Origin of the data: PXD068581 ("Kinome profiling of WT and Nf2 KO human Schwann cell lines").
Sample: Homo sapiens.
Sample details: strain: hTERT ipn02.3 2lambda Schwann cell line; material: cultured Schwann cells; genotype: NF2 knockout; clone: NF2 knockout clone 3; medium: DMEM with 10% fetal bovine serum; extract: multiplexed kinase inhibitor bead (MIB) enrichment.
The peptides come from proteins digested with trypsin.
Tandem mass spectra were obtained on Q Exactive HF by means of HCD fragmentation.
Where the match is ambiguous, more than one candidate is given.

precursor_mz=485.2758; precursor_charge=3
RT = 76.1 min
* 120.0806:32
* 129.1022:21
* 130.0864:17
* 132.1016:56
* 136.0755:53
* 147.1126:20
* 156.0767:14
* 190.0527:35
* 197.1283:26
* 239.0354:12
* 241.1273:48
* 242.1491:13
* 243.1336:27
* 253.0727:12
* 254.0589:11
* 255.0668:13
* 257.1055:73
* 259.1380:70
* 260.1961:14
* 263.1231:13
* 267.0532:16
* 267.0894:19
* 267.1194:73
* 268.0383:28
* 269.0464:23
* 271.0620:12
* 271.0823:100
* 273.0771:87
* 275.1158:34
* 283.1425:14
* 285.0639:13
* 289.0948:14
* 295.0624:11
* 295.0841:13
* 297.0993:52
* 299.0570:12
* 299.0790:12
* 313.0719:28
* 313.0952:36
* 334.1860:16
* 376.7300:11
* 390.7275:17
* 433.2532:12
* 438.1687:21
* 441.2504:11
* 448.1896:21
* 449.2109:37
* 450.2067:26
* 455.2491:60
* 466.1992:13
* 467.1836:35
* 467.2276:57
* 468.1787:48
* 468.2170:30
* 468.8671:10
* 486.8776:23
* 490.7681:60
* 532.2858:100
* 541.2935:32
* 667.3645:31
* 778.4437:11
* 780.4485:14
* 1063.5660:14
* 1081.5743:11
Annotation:
* 132.1016 = y_1
* 136.0755 = imm. Y
* 242.1491 = y_2-H2O
* 243.1336 = y_2-NH3
* 334.1860 = b_5++
* 390.7275 = b_6++
* 433.2532 = b_3
* 455.2491 = b_7++
* 490.7681 = b_8++
* 532.2858 = b_9-H2O++
* 541.2935 = b_9++
* 667.3645 = b_5
* 780.4485 = b_6
* 1063.5660 = b_9-H2O
* 1081.5743 = b_9
Peptide call: YLRPHLEATLQL 99%
Mods: none | Calculated mass: 1452.8089 Da | Error: -2.3 ppm | Matched intensity: 27% | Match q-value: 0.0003 | Protein: Importin-5 (IPO5, O00410) | Protein's organism: Homo sapiens | Specificity: one end was not made by the enzyme | Residues whose order the peaks leave open: Y1-R3, P4-H5, L10-Q11